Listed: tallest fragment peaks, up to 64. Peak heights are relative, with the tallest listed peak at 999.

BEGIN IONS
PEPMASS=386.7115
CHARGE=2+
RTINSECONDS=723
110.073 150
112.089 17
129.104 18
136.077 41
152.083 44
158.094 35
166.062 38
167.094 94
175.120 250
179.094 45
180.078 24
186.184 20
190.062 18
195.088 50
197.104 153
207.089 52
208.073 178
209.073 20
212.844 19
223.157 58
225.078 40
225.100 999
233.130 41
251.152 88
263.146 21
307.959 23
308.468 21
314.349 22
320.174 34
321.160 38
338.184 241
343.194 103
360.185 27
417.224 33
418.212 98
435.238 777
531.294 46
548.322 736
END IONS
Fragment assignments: 110.073 [imm. H]; 112.089 [imm. R-NH3]; 136.077 [imm. Y]; 158.094 [y(1)-NH3]; 175.120 [y(1)]; 197.104 [a(2)]; 207.089 [b(2)-H2O]; 223.157 [HL-CO internal]; 225.100 [b(2)]; 251.152 [HL internal]; 320.174 [b(3)-H2O]; 321.160 [y(2)-NH3]; 338.184 [b(3)]; 343.194 [y(5)++]; 417.224 [b(4)-H2O]; 418.212 [y(3)-NH3]; 435.238 [b(4)]; 531.294 [y(4)-NH3]; 548.322 [y(4)]
Top hit: SHLPYR (85%); SHIPYR (15%)
Mass alone cannot separate the I and L versions.
Formula: C35H53N11O9
Precursor error: +7.3 ppm
Share of listed intensity explained: 84%
Bond coverage: 5 of 5
Precursor neutral mass: 771.408 Da
Order taken from the database: none

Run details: The sample was prepared from Homo sapiens. Digestion protease: trypsin. Fragmentation was carried out by HCD.